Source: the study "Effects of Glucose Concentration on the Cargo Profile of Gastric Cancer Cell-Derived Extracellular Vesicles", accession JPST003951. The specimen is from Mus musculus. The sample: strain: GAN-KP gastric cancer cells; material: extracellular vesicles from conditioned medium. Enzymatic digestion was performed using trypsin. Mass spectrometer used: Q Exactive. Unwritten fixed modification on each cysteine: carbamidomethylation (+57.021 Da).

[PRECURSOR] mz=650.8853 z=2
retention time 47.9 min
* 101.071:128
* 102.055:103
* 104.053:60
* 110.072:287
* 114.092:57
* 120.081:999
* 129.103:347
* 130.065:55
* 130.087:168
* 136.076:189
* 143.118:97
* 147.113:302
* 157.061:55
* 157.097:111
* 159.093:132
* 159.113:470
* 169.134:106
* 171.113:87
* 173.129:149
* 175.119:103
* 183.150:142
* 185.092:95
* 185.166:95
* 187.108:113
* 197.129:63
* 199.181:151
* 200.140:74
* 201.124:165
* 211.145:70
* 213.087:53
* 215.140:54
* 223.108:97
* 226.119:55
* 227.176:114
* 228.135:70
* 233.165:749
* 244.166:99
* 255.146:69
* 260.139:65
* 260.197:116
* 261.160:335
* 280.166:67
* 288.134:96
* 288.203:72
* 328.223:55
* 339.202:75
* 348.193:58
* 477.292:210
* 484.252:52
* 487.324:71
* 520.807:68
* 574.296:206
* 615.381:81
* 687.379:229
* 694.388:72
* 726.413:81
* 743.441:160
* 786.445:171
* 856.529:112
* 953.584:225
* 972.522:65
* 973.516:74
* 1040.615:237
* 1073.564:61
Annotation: 101.071 is Imm-Q, 120.081 is Imm-F, 129.103 is y1-H2O, 130.087 is y1-NH3, 147.113 is y1, 157.097 is int SP-CO, 173.129 is int LS-CO, 183.150 is int PL-CO, 185.092 is int SP, 199.181 is int LL-CO, 200.140 is int NL-CO, 201.124 is int LS, 211.145 is int PL, 227.176 is int LL, 228.135 is int NL, 233.165 is a2, 260.197 is y2, 261.160 is b2, 339.202 is int PLQ, 348.193 is b3, 477.292 is y8 2+, 484.252 is int LQQN, 487.324 is y4, 520.807 is y9 2+, 615.381 is y5, 694.388 is int PLQQNL, 726.413 is y6-NH3, 743.441 is y6, 856.529 is y7, 953.584 is y8, 1040.615 is y9
Match: FLSPLQQNLLK
Est. probability: 99%
Alternatives: none in contention
Mods: none
Calculated mass: 1299.7551 Da
Error: +0.7 ppm
Intensity explained: 61%
Bonds covered: 8 of 10
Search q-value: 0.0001
Measured neutral mass: 1299.756 Da
Order taken from the database: F1-L2, N8-L9